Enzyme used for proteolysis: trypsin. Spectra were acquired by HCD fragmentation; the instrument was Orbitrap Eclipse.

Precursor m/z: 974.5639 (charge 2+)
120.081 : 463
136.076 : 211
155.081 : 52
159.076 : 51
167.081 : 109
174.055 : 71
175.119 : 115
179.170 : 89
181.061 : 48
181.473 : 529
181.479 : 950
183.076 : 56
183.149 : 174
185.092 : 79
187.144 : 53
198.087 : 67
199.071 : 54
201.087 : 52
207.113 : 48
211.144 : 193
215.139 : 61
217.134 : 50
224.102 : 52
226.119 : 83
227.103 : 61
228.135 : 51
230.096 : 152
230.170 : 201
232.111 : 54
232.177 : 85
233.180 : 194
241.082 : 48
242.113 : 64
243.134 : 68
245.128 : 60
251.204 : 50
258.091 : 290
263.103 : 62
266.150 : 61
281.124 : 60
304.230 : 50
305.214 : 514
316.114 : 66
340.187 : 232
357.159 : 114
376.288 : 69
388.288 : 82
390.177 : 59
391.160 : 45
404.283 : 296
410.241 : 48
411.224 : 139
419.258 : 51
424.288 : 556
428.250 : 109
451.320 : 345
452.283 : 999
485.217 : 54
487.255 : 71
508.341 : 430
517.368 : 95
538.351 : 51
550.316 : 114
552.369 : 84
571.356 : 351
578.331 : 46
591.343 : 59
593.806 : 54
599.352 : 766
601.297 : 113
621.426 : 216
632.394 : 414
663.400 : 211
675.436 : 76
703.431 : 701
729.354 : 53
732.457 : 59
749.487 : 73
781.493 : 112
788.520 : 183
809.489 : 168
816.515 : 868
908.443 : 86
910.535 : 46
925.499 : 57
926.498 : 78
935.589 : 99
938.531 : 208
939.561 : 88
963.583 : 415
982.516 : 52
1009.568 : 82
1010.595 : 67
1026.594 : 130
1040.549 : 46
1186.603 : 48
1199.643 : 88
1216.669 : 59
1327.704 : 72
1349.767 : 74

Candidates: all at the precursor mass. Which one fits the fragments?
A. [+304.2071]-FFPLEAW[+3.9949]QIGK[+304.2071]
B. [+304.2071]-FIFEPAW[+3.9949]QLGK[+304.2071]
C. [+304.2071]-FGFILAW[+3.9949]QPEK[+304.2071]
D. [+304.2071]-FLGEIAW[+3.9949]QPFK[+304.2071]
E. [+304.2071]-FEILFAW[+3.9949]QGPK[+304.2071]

A

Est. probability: 0.90
Marked peaks: 451.320 is y1 +K[+304.2071], 508.341 is y2 +G, 621.426 is y3 +I, 749.487 is y4 +Q, 939.561 is y5 +W[+3.9949], 1010.595 is y6 +A, 1349.767 is y9 +PLE, 452.283 is b1 +[+304.2071]-F, 599.352 is b2 +F, 809.489 is b4 +PL, 938.531 is b5 +E, 1009.568 is b6 +A, 1199.643 is b7 +W[+3.9949], 1327.704 is b8 +Q, 732.457 is y4-NH3, 424.288 is a1, 571.356 is a2, 781.493 is a4, 910.535 is a5, 340.187 is PLE internal, 390.177 is AW[+3.9949]Q internal, 391.160 is EAW[+3.9949] internal, 411.224 is PLEA internal, 487.255 is FPLE internal, 601.297 is PLEAW[+3.9949] internal, 729.354 is PLEAW[+3.9949]Q internal, 120.081 is Imm-F, 305.214 is cleaved tag